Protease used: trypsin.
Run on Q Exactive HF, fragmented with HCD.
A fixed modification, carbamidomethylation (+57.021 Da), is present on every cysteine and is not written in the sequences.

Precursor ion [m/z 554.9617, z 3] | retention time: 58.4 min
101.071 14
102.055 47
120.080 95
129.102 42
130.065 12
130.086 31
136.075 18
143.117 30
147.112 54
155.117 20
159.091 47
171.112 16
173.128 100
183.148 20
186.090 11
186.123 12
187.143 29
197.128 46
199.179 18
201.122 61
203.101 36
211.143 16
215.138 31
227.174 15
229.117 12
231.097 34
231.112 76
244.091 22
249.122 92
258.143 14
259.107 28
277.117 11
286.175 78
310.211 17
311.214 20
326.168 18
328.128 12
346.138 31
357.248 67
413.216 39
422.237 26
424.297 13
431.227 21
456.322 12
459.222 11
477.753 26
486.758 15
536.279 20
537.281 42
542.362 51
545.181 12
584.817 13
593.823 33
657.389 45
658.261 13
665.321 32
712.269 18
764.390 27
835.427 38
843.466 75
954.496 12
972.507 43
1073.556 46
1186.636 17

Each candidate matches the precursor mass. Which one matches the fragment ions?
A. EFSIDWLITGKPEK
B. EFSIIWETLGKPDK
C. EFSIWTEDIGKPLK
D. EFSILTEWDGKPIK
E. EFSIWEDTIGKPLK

D. Totals of matched b and y ions: 4 for A, 7 for B, 6 for C, 13 for D and 6 for E.

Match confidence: high, 99%
Explained peaks: 102.055 a1, 120.080 immonium F, 129.102 y1-H2O, 130.086 y1-NH3, 147.112 y1, 159.091 immonium W, 173.128 int(SI-CO), 183.148 int(PI-CO), 186.123 int(GK), 187.143 int(LT-CO), 197.128 int(LT-H2O), 199.179 int(IL-CO), 201.122 int(SI), 203.101 int(TE-CO), 211.143 int(PI), 215.138 int(LT), 227.174 int(IL), 231.097 int(TE), 249.122 a2, 259.107 b2-H2O, 277.117 b2, 346.138 b3-H2O, 357.248 y3, 422.237 y7²⁺, 459.222 b4-H2O, 477.753 y8-H2O²⁺, 486.758 y8²⁺, 537.281 y9²⁺, 542.362 y5, 584.817 y10-H2O²⁺, 593.823 y10²⁺, 657.389 y6, 843.466 y7, 954.496 y8-H2O, 972.507 y8, 1073.556 y9, 1186.636 y10